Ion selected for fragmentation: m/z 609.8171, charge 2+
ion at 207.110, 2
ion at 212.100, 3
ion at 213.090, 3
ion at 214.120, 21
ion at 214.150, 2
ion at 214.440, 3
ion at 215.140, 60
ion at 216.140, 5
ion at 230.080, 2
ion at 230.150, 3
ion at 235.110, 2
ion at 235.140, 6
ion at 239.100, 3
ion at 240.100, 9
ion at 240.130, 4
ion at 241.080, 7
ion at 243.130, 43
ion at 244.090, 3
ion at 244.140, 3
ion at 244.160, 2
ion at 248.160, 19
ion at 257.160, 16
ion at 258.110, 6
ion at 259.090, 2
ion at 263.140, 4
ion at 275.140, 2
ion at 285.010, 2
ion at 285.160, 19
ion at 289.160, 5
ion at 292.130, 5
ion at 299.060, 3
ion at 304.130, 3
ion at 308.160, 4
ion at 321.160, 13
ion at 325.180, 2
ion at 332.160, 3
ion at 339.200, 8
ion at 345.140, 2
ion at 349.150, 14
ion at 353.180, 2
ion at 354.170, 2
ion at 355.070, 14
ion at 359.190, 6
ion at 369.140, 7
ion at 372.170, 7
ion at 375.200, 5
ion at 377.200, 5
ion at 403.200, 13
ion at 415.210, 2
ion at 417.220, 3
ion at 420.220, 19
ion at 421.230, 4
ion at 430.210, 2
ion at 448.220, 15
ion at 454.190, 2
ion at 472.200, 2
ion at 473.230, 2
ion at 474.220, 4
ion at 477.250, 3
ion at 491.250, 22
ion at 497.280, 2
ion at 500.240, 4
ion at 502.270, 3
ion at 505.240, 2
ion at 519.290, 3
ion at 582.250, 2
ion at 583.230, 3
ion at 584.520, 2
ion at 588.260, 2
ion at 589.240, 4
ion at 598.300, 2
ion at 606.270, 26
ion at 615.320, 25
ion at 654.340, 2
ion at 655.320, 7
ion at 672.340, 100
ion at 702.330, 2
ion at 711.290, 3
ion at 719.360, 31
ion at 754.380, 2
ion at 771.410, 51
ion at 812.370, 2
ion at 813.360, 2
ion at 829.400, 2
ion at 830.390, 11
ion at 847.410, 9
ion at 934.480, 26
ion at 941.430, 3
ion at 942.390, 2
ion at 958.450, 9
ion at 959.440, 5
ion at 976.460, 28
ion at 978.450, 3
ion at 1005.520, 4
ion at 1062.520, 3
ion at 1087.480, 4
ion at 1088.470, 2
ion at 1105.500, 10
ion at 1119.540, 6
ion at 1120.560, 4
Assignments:
- b3, 214.120
- a4, 257.160
- b4, 285.160
- y2, 289.160
- internal GAY, 292.130
- internal GGAY, 349.150
- y7-H2O(2+), 377.200
- y3, 417.220
- b5-H2O, 430.210
- b5, 448.220
- y5-NH3, 598.300
- y5, 615.320
- y6-H2O, 654.340
- y6-NH3, 655.320
- y6, 672.340
- y7-NH3, 754.380
- y7, 771.410
- y8, 934.480
- y9, 1005.520
- y10, 1062.520
- y11, 1119.540
Sequence: VGGAYVGPTQNR (almost certain)
Formula: C52H83N17O17 | Theoretical neutral mass: 1217.6153 Da | Explained intensity: 38% | Cleavages seen: 9 of 11 | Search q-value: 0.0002 | Measured neutral mass: 1217.620 Da | Termini: one end was not made by the enzyme | Order not shown by the fragments: P8-T9, N11-R12

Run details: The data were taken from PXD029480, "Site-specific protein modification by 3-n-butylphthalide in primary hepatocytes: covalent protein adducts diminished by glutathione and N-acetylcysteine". Sample origin: Rattus norvegicus. Enzyme: trypsin. Run on Q Exactive HF-X.